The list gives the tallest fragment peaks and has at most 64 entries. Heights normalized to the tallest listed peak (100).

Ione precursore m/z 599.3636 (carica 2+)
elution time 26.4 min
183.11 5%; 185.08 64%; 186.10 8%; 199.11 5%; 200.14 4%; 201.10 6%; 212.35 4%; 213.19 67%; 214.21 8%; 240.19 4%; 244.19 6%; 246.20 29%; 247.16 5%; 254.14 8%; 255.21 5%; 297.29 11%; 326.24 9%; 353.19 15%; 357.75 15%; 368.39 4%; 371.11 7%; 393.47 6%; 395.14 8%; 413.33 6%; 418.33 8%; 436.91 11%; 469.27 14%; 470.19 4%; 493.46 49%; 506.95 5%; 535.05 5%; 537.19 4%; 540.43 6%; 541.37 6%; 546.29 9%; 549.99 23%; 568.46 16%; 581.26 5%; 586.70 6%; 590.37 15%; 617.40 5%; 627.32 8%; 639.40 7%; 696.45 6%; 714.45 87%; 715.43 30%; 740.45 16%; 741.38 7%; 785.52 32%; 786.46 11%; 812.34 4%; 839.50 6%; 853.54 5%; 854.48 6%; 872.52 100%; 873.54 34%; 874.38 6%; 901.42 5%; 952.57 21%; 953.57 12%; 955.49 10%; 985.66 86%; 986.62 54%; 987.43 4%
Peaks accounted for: 872.52 (y9) | 714.45 (y7) | 985.66 (y10) | 213.19 (b2) | 185.08 (a2) | 986.62 (y10 M+1) | 493.46 (y10++) | 873.54 (y9 M+1) | 785.52 (y8) | 715.43 (y7 M+1) | 246.20 (y2) | 549.99 (y11++) | 952.57 (b10) | 590.37 (precursor-H2O++) | 357.75 (y7++) | 953.57 (b10 M+1) | 436.91 (y9++) | 786.46 (y8 M+1) | 546.29 (y5) | 326.24 (b3) | 418.33 (y4) | 696.45 (y7-H2O) | 854.48 (y9-H2O) | 413.33 (b4) | 617.40 (y6) | 581.26 (b6)
Suggested sequence: VIISAPAKGDVK (confidence 0.99)
Measured neutral mass: 1196.713 Da; Order not shown by the fragments: G9-D10, V11-K12

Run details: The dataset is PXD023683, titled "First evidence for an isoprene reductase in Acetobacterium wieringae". Sample conditions: organism: enrichment culture (Acetobacterium wieringae and Comamonas sp.); material: cells; medium: H2/bicarbonate minimal medium; treatment: isoprene; time: 10 days. Proteins were subjected to digestion with trypsin. Note that the data were acquired on Orbitrap Fusion Lumos with HCD fragmentation. Fragment masses are of low resolution, good to about 0.5 m/z.